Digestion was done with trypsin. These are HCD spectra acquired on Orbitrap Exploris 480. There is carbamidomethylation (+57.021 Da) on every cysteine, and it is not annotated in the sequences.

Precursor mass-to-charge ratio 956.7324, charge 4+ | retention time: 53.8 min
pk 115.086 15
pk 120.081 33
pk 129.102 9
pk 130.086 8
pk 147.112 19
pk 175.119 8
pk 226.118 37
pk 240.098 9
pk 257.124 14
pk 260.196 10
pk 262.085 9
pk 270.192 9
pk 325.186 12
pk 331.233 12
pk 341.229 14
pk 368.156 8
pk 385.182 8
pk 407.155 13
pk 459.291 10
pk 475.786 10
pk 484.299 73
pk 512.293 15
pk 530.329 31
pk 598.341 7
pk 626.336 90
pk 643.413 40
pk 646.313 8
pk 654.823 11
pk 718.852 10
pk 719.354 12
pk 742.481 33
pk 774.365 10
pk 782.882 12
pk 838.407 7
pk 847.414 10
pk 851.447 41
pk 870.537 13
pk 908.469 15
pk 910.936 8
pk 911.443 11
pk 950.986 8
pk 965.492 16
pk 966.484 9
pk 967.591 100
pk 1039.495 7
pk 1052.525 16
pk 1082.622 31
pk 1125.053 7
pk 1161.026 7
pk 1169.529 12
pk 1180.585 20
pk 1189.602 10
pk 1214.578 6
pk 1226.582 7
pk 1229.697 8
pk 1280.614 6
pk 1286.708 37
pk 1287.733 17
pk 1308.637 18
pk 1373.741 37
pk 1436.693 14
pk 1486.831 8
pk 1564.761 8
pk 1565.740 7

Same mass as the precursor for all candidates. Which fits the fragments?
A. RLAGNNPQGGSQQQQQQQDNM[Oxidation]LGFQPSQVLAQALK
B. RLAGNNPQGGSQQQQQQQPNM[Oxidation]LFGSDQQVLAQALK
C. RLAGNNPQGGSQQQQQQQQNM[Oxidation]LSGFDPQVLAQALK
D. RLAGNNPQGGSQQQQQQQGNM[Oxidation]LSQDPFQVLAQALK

It is C, RLAGNNPQGGSQQQQQQQQNM[Oxidation]LSGFDPQVLAQALK.

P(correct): 90%
Fragment annotation:
120.081  imm(F)
129.102  y1-H2O
130.086  y1-NH3
147.112  y1
226.118  int. PQ
257.124  int. QQ
260.196  y2
262.085  int. NM[Oxidation]
270.192  b2
325.186  int. PQV
331.233  y3
341.229  b3
385.182  int. QQQ
407.155  int. SGFD
459.291  y4
475.786  y9-NH3++
484.299  y9++
512.293  b5
530.329  y5
598.341  a6
626.336  b6
643.413  y6
646.313  b13-NH3++
654.823  b13++
718.852  b14++
719.354  b14++ 13C
742.481  y7
774.365  b15-NH3++
782.882  b15++
851.447  b8
870.537  y8
908.469  b9
910.936  b17++
911.443  b17++ 13C
965.492  b10
967.591  y9
1052.525  b11
1082.622  y10
1161.026  b21-NH3++
1169.529  b21++
1180.585  b12
1229.697  y11
1286.708  y12
1308.637  b13
1373.741  y13
1436.693  b14
1486.831  y14
1564.761  b15